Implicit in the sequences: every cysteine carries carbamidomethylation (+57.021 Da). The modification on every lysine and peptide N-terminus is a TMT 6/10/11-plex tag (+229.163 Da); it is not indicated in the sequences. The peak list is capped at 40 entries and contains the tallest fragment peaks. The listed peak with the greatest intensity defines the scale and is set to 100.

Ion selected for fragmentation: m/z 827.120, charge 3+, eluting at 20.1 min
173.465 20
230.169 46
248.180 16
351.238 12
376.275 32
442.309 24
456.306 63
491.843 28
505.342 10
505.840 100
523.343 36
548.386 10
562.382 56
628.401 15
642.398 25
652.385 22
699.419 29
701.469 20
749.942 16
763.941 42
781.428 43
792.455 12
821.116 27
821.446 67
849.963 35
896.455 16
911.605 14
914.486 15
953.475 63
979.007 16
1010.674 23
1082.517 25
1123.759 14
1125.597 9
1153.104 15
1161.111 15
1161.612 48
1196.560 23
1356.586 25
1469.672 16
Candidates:
#1 GGKPIVICNEGDEEFK: firm, 99%
Modifications: only the fixed ones | Chemical formula: C101[13C]12H182N23[15N]3O33S | Calculated mass: 2478.3397 Da | Share of listed intensity explained: 80% | Cleavages seen: 12 of 15 | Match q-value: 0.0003 | Protein's organism: Chaetomium thermophilum | Residues the ladder does not order: G1-K3, P4-I5
Marked peaks: 230.169 = tag ion, 351.238 = b(3)(2+), 376.275 = y(1), 456.306 = b(5)(2+), 505.840 = b(6)(2+), 523.343 = y(2), 562.382 = b(7)(2+), 642.398 = b(8)(2+), 652.385 = y(3), 699.419 = b(9)(2+), 701.469 = b(3), 763.941 = b(10)(2+), 781.428 = y(4), 792.455 = b(11)(2+), 821.116 = prec-H2O(3+), 821.446 = prec-NH3(3+), 849.963 = b(12)(2+), 896.455 = y(5), 911.605 = b(5), 914.486 = b(13)(2+), 953.475 = y(6), 979.007 = b(14)(2+), 1010.674 = b(6), 1082.517 = y(7), 1123.759 = b(7), 1196.560 = y(8), 1356.586 = y(9), 1469.672 = y(10)

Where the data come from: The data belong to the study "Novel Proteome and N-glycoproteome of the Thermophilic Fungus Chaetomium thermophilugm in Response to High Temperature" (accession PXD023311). Organism of origin: Thermochaetoides thermophila. Sample details: strain: CGMCC 3.17990; material: mycelium; medium: CCM medium; time: 3 days growth; temperature: 30, 50 and 55 °C mixed in one TMT set; fraction: 12. Digestion was done with trypsin. Run on Q Exactive Plus, fragmented with HCD.